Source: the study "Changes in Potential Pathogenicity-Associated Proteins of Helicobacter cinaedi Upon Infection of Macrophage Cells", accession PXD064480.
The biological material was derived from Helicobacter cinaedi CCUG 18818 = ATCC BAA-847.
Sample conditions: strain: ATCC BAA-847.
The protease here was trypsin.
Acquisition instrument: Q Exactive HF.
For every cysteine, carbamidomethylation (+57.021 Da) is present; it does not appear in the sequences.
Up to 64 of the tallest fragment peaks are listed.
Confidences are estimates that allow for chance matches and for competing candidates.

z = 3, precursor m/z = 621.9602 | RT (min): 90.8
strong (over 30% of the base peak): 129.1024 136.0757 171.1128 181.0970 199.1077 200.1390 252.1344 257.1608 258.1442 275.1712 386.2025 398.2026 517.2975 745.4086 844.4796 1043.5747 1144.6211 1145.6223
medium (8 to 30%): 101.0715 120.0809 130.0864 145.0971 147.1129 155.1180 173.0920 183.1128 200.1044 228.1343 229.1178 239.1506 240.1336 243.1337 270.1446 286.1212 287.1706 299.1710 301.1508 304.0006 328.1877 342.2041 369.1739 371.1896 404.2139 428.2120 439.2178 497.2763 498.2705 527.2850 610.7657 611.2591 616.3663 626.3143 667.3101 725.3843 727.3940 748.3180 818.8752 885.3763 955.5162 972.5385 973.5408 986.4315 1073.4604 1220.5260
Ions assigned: y4 at 611.2591, y5 at 748.3180, y6 at 885.3763, y7 at 986.4315, y8 at 1073.4604, y9 at 1220.5260, y9^2 at 610.7657, y10^2 at 667.3101, y13^2 at 818.8752, b2 at 228.1343, b3 at 299.1710, a2 at 200.1390, Imm-F at 120.0809
Call: NIATMLFSTHHCFER (prob. 99%)
Calculated monoisotopic mass: 1862.8556 Da
Bond coverage: 9 of 14
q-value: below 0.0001
Precursor neutral mass: 1862.859 Da
Order not fixed by the main ion series: N1-I2, T4-M5, C12-R15